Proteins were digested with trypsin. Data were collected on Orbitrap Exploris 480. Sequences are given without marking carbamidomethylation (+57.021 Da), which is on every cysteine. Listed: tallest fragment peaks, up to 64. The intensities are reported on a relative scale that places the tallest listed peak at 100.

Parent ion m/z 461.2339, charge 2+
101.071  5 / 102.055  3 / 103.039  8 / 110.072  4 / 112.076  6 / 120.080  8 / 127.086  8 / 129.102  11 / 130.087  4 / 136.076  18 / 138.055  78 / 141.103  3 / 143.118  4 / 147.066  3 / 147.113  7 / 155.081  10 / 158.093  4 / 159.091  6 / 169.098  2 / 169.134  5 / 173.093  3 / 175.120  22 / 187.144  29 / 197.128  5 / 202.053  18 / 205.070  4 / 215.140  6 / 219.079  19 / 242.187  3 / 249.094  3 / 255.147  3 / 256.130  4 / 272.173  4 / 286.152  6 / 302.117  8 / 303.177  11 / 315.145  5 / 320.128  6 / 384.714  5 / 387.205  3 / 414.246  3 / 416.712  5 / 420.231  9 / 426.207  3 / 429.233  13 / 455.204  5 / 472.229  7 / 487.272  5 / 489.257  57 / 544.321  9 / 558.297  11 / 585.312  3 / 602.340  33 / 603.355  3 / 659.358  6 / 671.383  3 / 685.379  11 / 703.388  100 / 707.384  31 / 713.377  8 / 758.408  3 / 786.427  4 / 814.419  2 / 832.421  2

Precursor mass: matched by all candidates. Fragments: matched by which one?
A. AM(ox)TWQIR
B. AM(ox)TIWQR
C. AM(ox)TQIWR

AM(ox)TIWQR, option B. The number of matched b and y ions is 5 for A, 7 for B and 5 for C.

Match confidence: 99%
Peak identities: 175.120 -> y1 | 303.177 -> y2 | 489.257 -> y3 | 602.340 -> y4 | 703.388 -> y5 | 219.079 -> b2 | 320.128 -> b3 | 158.093 -> y1-NH3 | 286.152 -> y2-NH3 | 472.229 -> y3-NH3 | 585.312 -> y4-NH3 | 685.379 -> y5-H2O | 786.427 -> y6-CH4SO | 416.712 -> y6-H2O(2+) | 155.081 -> b2-CH4SO | 256.130 -> b3-CH4SO | 302.117 -> b3-H2O | 429.233 -> p-CH4SO(2+) | 187.144 -> TI-CO internal | 197.128 -> TI-H2O internal | 215.140 -> TI internal | 315.145 -> WQ internal | 101.071 -> imm. Q | 159.091 -> imm. W